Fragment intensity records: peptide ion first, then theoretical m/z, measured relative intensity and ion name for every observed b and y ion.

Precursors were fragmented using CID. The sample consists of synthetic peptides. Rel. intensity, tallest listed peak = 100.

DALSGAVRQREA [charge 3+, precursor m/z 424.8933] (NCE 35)
1. {187.071, 11} "b2"
2. {188.103, 1} "y3^2"
3. {219.098, 1} "y2"
4. {252.132, 1} "y4^2"
5. {300.155, 6} "b3"
6. {330.183, 1} "y5^2"
7. {375.199, 1} "y3"
8. {379.717, 2} "y6^2"
9. {385.711, 1} "b8^2"
10. {387.187, 4} "b4"
11. {415.236, 1} "y7^2"
12. {444.209, 17} "b5"
13. {487.262, 83} "y9^2"
14. {503.257, 1} "y4"
15. {515.246, 1} "b6"
16. {543.804, 100} "y10^2"
17. {579.323, 1} "y11^2"
18. {614.314, 1} "b7"
19. {659.358, 1} "y5"
20. {758.427, 1} "y6"
21. {770.416, 1} "b8"
22. {886.485, 1} "y8"
23. {898.474, 1} "b9"

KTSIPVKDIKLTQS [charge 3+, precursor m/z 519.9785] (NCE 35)
1. {230.150, 4} "b2"
2. {234.108, 3} "y2"
3. {264.163, 3} "b5^2"
4. {313.697, 1} "b6^2"
5. {317.182, 2} "b3"
6. {335.156, 3} "y3"
7. {345.213, 1} "y6^2"
8. {377.745, 1} "b7^2"
9. {402.727, 3} "y7^2"
10. {430.266, 14} "b4"
11. {435.258, 11} "b8^2"
12. {448.240, 7} "y4"
13. {466.774, 11} "y8^2"
14. {491.800, 8} "b9^2"
15. {516.308, 1} "y9^2"
16. {527.319, 2} "b5"
17. {555.848, 4} "b10^2"
18. {564.835, 19} "y10^2"
19. {576.335, 10} "y5"
20. {612.390, 9} "b11^2"
21. {621.377, 5} "y11^2"
22. {626.387, 21} "b6"
23. {662.914, 10} "b12^2"
24. {664.893, 21} "y12^2"
25. {689.419, 15} "y6"
26. {715.417, 100} "y13^2"
27. {726.943, 32} "b13^2"
28. {754.482, 3} "b7"
29. {804.446, 37} "y7"
30. {869.509, 1} "b8"
31. {932.541, 6} "y8"
32. {982.593, 2} "b9"
33. {1031.609, 1} "y9"
34. {1110.688, 1} "b10"
35. {1128.662, 3} "y10"
36. {1223.772, 1} "b11"
37. {1241.746, 1} "y11"
38. {1324.820, 1} "b12"
39. {1328.778, 1} "y12"

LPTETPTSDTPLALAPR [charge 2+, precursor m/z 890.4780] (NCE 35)
1. {272.172, 2} "y2"
2. {312.192, 1} "b3"
3. {343.209, 7} "y3"
4. {441.234, 4} "b4"
5. {456.293, 4} "y4"
6. {527.330, 3} "y5"
7. {542.282, 16} "b5"
8. {619.841, 5} "y12^2"
9. {639.335, 1} "b6"
10. {640.414, 1} "y6"
11. {670.364, 5} "y13^2"
12. {734.886, 1} "y14^2"
13. {737.467, 14} "y7"
14. {740.383, 1} "b7"
15. {785.410, 1} "y15^2"
16. {827.415, 1} "b8"
17. {833.936, 15} "y16^2"
18. {838.515, 20} "y8"
19. {942.441, 9} "b9"
20. {953.541, 8} "y9"
21. {1040.573, 7} "y10"
22. {1043.489, 3} "b10"
23. {1140.542, 1} "b11"
24. {1141.621, 5} "y11"
25. {1238.674, 100} "y12"
26. {1253.626, 1} "b12"
27. {1324.663, 3} "b13"
28. {1339.722, 15} "y13"
29. {1437.747, 5} "b14"
30. {1468.764, 4} "y14"
31. {1508.784, 4} "b15"
32. {1569.812, 5} "y15"
33. {1605.837, 1} "b16"

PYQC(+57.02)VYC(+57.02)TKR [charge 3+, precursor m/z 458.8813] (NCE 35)
1. {152.111, 1} "y2^2"
2. {175.119, 6} "y1"
3. {202.634, 1} "y3^2"
4. {261.123, 22} "b2"
5. {282.650, 4} "y4^2"
6. {303.214, 4} "y2"
7. {364.181, 13} "y5^2"
8. {389.182, 13} "b3"
9. {404.262, 15} "y3"
10. {493.731, 28} "y7^2"
11. {549.213, 100} "b4"
12. {557.760, 75} "y8^2"
13. {564.292, 33} "y4"
14. {600.762, 2} "b9^2"
15. {639.292, 100} "y9^2"
16. {648.281, 20} "b5"
17. {727.356, 28} "y5"
18. {811.344, 5} "b6"
19. {826.424, 3} "y6"
20. {971.375, 1} "b7"
21. {986.455, 3} "y7"
22. {1072.423, 1} "b8"

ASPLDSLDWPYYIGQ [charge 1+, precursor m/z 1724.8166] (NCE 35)
1. {484.240, 1} "b5"
2. {643.309, 1} "y5"
3. {684.356, 2} "b7"
4. {740.361, 54} "y6"
5. {799.383, 4} "b8"
6. {926.441, 30} "y7"
7. {985.463, 19} "b9"
8. {1041.468, 7} "y8"
9. {1082.515, 1} "b10"
10. {1154.552, 2} "y9"
11. {1241.584, 6} "y10"
12. {1245.579, 13} "b11"
13. {1356.611, 1} "y11"
14. {1408.642, 37} "b12"
15. {1469.695, 1} "y12"
16. {1521.726, 100} "b13"
17. {1566.747, 21} "y13"
18. {1578.747, 21} "b14"
19. {1653.780, 1} "y14"

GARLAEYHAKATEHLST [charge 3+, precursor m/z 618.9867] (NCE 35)
1. {207.098, 1} "y2"
2. {229.124, 1} "y4^2"
3. {235.148, 1} "b5^2"
4. {285.167, 3} "b3"
5. {320.182, 3} "y3"
6. {344.169, 1} "y6^2"
7. {381.201, 2} "b7^2"
8. {398.251, 6} "b4"
9. {443.735, 1} "y8^2"
10. {449.730, 30} "b8^2"
11. {457.241, 5} "y4"
12. {469.288, 5} "b5"
13. {479.254, 5} "y9^2"
14. {549.296, 16} "b10^2"
15. {584.815, 12} "b11^2"
16. {586.283, 22} "y5"
17. {598.331, 67} "b6"
18. {629.315, 17} "y11^2"
19. {635.339, 4} "b12^2"
20. {687.331, 4} "y6"
21. {699.860, 21} "b13^2"
22. {729.355, 2} "y13^2"
23. {758.368, 9} "y7"
24. {761.394, 16} "b7"
25. {768.389, 100} "b14^2"
26. {785.897, 3} "y14^2"
27. {824.931, 43} "b15^2"
28. {868.447, 8} "b16^2"
29. {886.463, 9} "y8"
30. {898.453, 8} "b8"
31. {899.466, 4} "y16^2"
32. {957.500, 9} "y9"
33. {969.490, 4} "b9"
34. {1094.559, 1} "y10"
35. {1097.585, 1} "b10"
36. {1168.622, 1} "b11"
37. {1257.622, 1} "y11"

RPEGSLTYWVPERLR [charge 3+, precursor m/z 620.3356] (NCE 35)
1. {175.119, 1} "y1"
2. {192.106, 1} "b3^2"
3. {222.656, 14} "y3^2"
4. {254.161, 7} "b2"
5. {264.132, 1} "b5^2"
6. {287.177, 1} "y4^2"
7. {288.203, 4} "y2"
8. {335.703, 24} "y5^2"
9. {371.198, 2} "b7^2"
10. {383.204, 8} "b3"
11. {385.238, 8} "y6^2"
12. {440.225, 2} "b4"
13. {444.304, 9} "y3"
14. {452.730, 2} "b8^2"
15. {478.277, 7} "y7^2"
16. {527.257, 7} "b5"
17. {545.769, 19} "b9^2"
18. {559.809, 9} "y8^2"
19. {573.347, 6} "y4"
20. {595.304, 19} "b10^2"
21. {610.333, 37} "y9^2"
22. {640.341, 8} "b6"
23. {643.830, 1} "b11^2"
24. {666.875, 4} "y10^2"
25. {670.399, 96} "y5"
26. {708.351, 3} "b12^2"
27. {710.391, 4} "y11^2"
28. {738.902, 45} "y12^2"
29. {741.389, 19} "b7"
30. {769.468, 15} "y6"
31. {786.402, 25} "b13^2"
32. {803.423, 29} "y13^2"
33. {842.944, 32} "b14^2"
34. {851.949, 100} "y14^2"
35. {904.452, 53} "b8"
36. {955.547, 5} "y7"
37. {1090.532, 23} "b9"
38. {1118.611, 1} "y8"
39. {1189.600, 12} "b10"
40. {1219.658, 1} "y9"
41. {1415.695, 7} "b12"
42. {1476.796, 1} "y12"
43. {1571.797, 1} "b13"

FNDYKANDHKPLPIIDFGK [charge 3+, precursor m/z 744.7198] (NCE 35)
1. {262.119, 3} "b2"
2. {290.160, 1} "y5^2"
3. {351.203, 9} "y3"
4. {370.174, 1} "b6^2"
5. {377.146, 6} "b3"
6. {395.229, 3} "y7^2"
7. {427.196, 2} "b7^2"
8. {451.771, 1} "y8^2"
9. {466.230, 3} "y4"
10. {500.297, 4} "y9^2"
11. {540.209, 5} "b4"
12. {553.239, 6} "b9^2"
13. {564.345, 7} "y10^2"
14. {579.314, 7} "y5"
15. {617.286, 98} "b10^2"
16. {632.874, 60} "y11^2"
17. {665.812, 10} "b11^2"
18. {668.304, 6} "b5"
19. {690.388, 8} "y12^2"
20. {692.398, 8} "y6"
21. {722.354, 31} "b12^2"
22. {739.341, 1} "b6"
23. {747.409, 1} "y13^2"
24. {782.928, 10} "y14^2"
25. {789.451, 15} "y7"
26. {827.423, 6} "b14^2"
27. {853.384, 5} "b7"
28. {902.535, 6} "y8"
29. {928.507, 14} "y16^2"
30. {941.478, 39} "b16^2"
31. {968.411, 40} "b8"
32. {999.587, 100} "y9"
33. {1015.013, 7} "b17^2"
34. {1043.042, 6} "y18^2"
35. {1105.470, 10} "b9"
36. {1127.682, 3} "y10"
37. {1233.565, 3} "b10"
38. {1264.741, 1} "y11"
39. {1330.617, 1} "b11"
40. {1443.702, 1} "b12"

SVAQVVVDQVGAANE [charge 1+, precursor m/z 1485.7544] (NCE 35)
1. {461.199, 1} "y5"
2. {485.272, 2} "b5"
3. {560.267, 3} "y6"
4. {584.340, 6} "b6"
5. {683.409, 10} "b7"
6. {688.326, 10} "y7"
7. {798.436, 10} "b8"
8. {803.353, 14} "y8"
9. {902.421, 14} "y9"
10. {926.494, 38} "b9"
11. {1001.490, 9} "y10"
12. {1025.563, 100} "b10"
13. {1082.584, 19} "b11"
14. {1100.558, 5} "y11"
15. {1153.621, 71} "b12"
16. {1224.658, 100} "b13"
17. {1228.617, 4} "y12"
18. {1299.654, 8} "y13"
19. {1338.701, 39} "b14"
20. {1398.722, 1} "y14"

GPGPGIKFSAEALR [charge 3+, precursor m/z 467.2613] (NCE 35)
1. {155.081, 10} "b2"
2. {175.119, 5} "y1"
3. {180.124, 1} "y3^2"
4. {212.103, 10} "b3"
5. {244.645, 1} "y4^2"
6. {280.164, 3} "y5^2"
7. {288.203, 8} "y2"
8. {304.182, 1} "b7^2"
9. {309.156, 1} "b4"
10. {323.680, 3} "y6^2"
11. {359.240, 28} "y3"
12. {366.177, 5} "b5"
13. {377.716, 3} "b8^2"
14. {397.214, 39} "y7^2"
15. {421.232, 4} "b9^2"
16. {461.261, 96} "y8^2"
17. {479.261, 14} "b6"
18. {488.283, 37} "y4"
19. {517.803, 10} "y9^2"
20. {521.272, 6} "b11^2"
21. {546.314, 17} "y10^2"
22. {556.790, 3} "b12^2"
23. {559.320, 22} "y5"
24. {594.840, 51} "y11^2"
25. {607.356, 6} "b7"
26. {613.332, 1} "b13^2"
27. {623.351, 100} "y12^2"
28. {646.352, 14} "y6"
29. {671.878, 1} "y13^2"
30. {754.425, 3} "b8"
31. {793.420, 6} "y7"
32. {841.457, 4} "b9"
33. {912.494, 2} "b10"
34. {921.515, 1} "y8"
35. {1041.536, 1} "b11"
36. {1091.621, 1} "y10"
37. {1112.573, 1} "b12"

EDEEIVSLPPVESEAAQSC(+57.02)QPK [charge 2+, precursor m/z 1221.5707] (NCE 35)
1. {372.224, 1} "y3"
2. {374.119, 2} "b3"
3. {503.162, 1} "b4"
4. {532.255, 1} "y4"
5. {616.246, 1} "b5"
6. {617.772, 1} "y11^2"
7. {619.287, 1} "y5"
8. {667.306, 1} "y12^2"
9. {715.314, 1} "b6"
10. {747.345, 1} "y6"
11. {764.359, 2} "y14^2"
12. {802.346, 2} "b7"
13. {818.383, 1} "y7"
14. {820.901, 1} "y15^2"
15. {864.417, 1} "y16^2"
16. {889.420, 1} "y8"
17. {913.951, 1} "y17^2"
18. {915.431, 8} "b8"
19. {970.493, 1} "y18^2"
20. {1012.483, 1} "b9"
21. {1018.462, 1} "y9"
22. {1099.536, 1} "y20^2"
23. {1105.494, 2} "y10"
24. {1109.536, 1} "b10"
25. {1157.049, 1} "y21^2"
26. {1208.604, 1} "b11"
27. {1234.537, 2} "y11"
28. {1333.605, 1} "y12"
29. {1337.647, 1} "b12"
30. {1424.679, 1} "b13"
31. {1430.658, 2} "y13"
32. {1527.711, 100} "y14"
33. {1553.722, 1} "b14"
34. {1624.759, 1} "b15"
35. {1640.795, 4} "y15"
36. {1695.796, 1} "b16"
37. {1727.827, 8} "y16"
38. {1823.854, 1} "b17"
39. {1826.895, 2} "y17"
40. {1910.887, 1} "b18"
41. {1939.979, 1} "y18"

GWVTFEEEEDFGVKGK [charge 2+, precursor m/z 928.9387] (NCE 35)
1. {332.229, 14} "y3"
2. {343.176, 6} "b3"
3. {431.298, 6} "y4"
4. {440.232, 1} "y8^2"
5. {444.224, 12} "b4"
6. {488.319, 19} "y5"
7. {504.753, 4} "y9^2"
8. {569.275, 2} "y10^2"
9. {591.293, 8} "b5"
10. {633.796, 7} "y11^2"
11. {635.388, 100} "y6"
12. {707.330, 15} "y12^2"
13. {720.335, 14} "b6"
14. {750.414, 45} "y7"
15. {757.854, 100} "y13^2"
16. {807.388, 68} "y14^2"
17. {827.375, 3} "b14^2"
18. {849.378, 17} "b7"
19. {855.886, 8} "b15^2"
20. {879.457, 37} "y8"
21. {900.428, 17} "y15^2"
22. {978.420, 13} "b8"
23. {1008.500, 46} "y9"
24. {1107.463, 14} "b9"
25. {1137.542, 63} "y10"
26. {1222.490, 53} "b10"
27. {1266.585, 75} "y11"
28. {1369.558, 10} "b11"
29. {1413.653, 56} "y12"
30. {1426.580, 4} "b12"
31. {1514.701, 58} "y13"
32. {1525.648, 23} "b13"
33. {1613.769, 7} "y14"
34. {1653.743, 5} "b14"
35. {1710.765, 5} "b15"

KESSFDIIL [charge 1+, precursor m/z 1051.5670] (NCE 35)
1. {345.177, 1} "b3"
2. {358.270, 1} "y3"
3. {432.209, 1} "b4"
4. {473.297, 1} "y4"
5. {579.277, 8} "b5"
6. {694.304, 27} "b6"
7. {707.397, 1} "y6"
8. {794.429, 1} "y7"
9. {807.388, 55} "b7"
10. {920.472, 100} "b8"
11. {923.472, 1} "y8"

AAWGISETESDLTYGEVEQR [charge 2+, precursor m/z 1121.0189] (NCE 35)
1. {386.182, 6} "b4"
2. {432.220, 18} "y3"
3. {499.266, 7} "b5"
4. {531.289, 31} "y4"
5. {586.298, 3} "b6"
6. {605.291, 1} "y10^2"
7. {660.331, 12} "y5"
8. {713.328, 1} "y12^2"
9. {715.341, 7} "b7"
10. {717.353, 100} "y6"
11. {816.389, 7} "b8"
12. {828.373, 4} "y14^2"
13. {871.889, 1} "y15^2"
14. {880.416, 70} "y7"
15. {928.431, 9} "y16^2"
16. {945.431, 14} "b9"
17. {956.942, 9} "y17^2"
18. {981.464, 80} "y8"
19. {1032.463, 12} "b10"
20. {1085.500, 11} "y19^2"
21. {1094.548, 32} "y9"
22. {1147.490, 15} "b11"
23. {1209.575, 16} "y10"
24. {1260.574, 22} "b12"
25. {1296.607, 40} "y11"
26. {1361.622, 26} "b13"
27. {1425.649, 19} "y12"
28. {1524.685, 14} "b14"
29. {1526.697, 34} "y13"
30. {1581.707, 4} "b15"
31. {1655.740, 9} "y14"
32. {1710.749, 10} "b16"
33. {1742.771, 25} "y15"
34. {1809.818, 13} "b17"
35. {1912.877, 1} "y17"
36. {1938.860, 7} "b18"